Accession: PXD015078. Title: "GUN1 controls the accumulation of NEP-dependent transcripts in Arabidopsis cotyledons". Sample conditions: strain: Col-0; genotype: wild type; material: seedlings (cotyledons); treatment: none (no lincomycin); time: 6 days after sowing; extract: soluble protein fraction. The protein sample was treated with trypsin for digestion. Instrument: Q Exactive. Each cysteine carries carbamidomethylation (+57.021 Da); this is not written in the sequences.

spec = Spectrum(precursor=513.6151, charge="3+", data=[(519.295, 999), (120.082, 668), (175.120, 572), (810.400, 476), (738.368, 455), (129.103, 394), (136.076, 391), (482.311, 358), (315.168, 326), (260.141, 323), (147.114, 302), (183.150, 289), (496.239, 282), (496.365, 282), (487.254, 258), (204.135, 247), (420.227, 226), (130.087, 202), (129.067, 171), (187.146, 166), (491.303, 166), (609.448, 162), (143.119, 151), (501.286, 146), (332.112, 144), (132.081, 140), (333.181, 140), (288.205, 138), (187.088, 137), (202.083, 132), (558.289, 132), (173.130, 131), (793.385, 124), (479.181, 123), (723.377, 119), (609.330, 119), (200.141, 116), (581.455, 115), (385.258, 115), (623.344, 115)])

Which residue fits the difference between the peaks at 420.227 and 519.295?
The observed gap, 99.068, agrees with the residue mass of valine (V), 99.068.

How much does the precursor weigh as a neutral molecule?
1537.823 Da, from (m/z − 1.00728) × 3.

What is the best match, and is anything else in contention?
KGSFVPISNLYEGK
Probability: 99%

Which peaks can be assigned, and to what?
120.082 = immonium F, 129.103 = y1-H2O, 130.087 = y1-NH3, 136.076 = immonium Y, 147.114 = y1, 202.083 = internal SN, 204.135 = y2, 315.168 = y3-H2O, 333.181 = y3, 420.227 = b4, 491.303 = a5, 496.239 = y4, 501.286 = b5-H2O, 519.295 = b5, 609.330 = y5, 723.377 = y6, 793.385 = y7-NH3, 810.400 = y7

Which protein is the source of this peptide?
Xylulose kinase 2 (XK2, Q949W8), residues 501 to 514 (shared; other genes: 2).

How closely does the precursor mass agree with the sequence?
The theoretical m/z is 513.6120, which gives an error of +6.1 ppm.

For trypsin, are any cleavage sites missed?
1, on the C-terminal side of K1.

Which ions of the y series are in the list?
y1, y2, y3, y4, y5, y6 and y7.